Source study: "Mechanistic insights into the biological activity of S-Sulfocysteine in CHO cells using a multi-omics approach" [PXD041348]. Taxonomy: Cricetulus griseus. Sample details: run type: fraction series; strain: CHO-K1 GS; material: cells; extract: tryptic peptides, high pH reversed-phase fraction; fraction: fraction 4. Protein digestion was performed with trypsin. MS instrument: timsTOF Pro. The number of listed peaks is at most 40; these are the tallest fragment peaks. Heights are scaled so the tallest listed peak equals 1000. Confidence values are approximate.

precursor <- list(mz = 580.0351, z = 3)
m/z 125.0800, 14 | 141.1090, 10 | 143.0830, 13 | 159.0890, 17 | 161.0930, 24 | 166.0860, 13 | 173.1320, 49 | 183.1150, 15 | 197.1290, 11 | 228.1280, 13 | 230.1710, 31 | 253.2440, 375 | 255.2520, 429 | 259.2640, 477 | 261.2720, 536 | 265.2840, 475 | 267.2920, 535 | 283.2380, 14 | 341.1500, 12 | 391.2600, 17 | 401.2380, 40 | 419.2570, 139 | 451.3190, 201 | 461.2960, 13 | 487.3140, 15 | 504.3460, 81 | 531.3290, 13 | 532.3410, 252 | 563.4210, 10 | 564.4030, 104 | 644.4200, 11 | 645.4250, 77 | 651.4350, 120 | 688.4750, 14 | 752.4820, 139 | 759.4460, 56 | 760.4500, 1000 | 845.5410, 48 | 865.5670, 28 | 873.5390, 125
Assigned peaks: a1+ at 391.2600, b1+ at 419.2570, y1+ at 451.3190, a2+ at 504.3460, b2+ at 532.3410, y2+ at 564.4030, b3+ at 645.4250, y3+ at 651.4350, y4+ at 752.4820, b4+ at 760.4500, a5+ at 845.5410, y5+ at 865.5670, b5+ at 873.5390
Proposed sequence: [+304.2071]-NILDIITSLK[+304.2071] (prob. 99%)
Precursor error: -3.6 ppm
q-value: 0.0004
Measured neutral mass: 1737.083 Da